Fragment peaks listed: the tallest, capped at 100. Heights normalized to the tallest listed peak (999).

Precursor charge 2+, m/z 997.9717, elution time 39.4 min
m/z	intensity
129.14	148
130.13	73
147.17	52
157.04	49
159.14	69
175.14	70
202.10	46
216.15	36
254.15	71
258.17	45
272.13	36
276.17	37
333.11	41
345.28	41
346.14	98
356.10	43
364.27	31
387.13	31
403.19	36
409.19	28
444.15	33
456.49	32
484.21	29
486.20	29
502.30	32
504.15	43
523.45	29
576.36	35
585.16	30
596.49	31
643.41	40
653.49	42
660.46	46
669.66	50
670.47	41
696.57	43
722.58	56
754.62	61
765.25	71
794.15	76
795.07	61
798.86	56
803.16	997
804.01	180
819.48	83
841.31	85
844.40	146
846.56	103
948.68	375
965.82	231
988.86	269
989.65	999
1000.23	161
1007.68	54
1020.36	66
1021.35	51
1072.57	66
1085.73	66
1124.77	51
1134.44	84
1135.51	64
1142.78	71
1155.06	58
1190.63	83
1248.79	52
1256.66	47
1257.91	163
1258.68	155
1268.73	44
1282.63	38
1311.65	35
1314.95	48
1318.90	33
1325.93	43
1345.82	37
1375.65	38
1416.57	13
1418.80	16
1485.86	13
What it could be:
  RPSYRAEQYPGSPDSWV	99%
Calculated mass: 1993.9282 Da | Intensity explained: 30% | From protein: Plakophilin-4 (Pkp4, Q68FH0) | Position in protein: 1174-1190 | Order not shown by the fragments: R1-P2, S3-Y4, A6-Y9, G11-D14, W16-V17
Fragment annotation:
y8: 844.40
b2: 254.15
b4: 504.15
b5: 660.46
b10: 1248.79
b14 2+: 803.16
b15 2+: 846.56
b4-H2O: 486.20
b5-NH3: 643.41
b9-NH3: 1134.44
b12-NH3: 1375.65
a1: 129.14
precursor-H2O 2+: 988.86
imm. W: 159.14

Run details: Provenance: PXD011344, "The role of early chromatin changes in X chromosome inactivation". Sample origin: Mus musculus. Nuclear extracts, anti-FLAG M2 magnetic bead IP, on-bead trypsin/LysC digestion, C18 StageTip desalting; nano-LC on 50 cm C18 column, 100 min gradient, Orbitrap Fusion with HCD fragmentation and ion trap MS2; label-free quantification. Sample conditions: strain: TX1072 female embryonic stem cell line or derived clone; material: embryonic stem cell nuclear extract; extract: anti-FLAG immunoprecipitation, on-bead digest. Proteins were cut into peptides with trypsin. The measurements used Orbitrap Fusion as the mass spectrometer and HCD for fragmentation. MS2 resolution: low (0.5 m/z tolerance).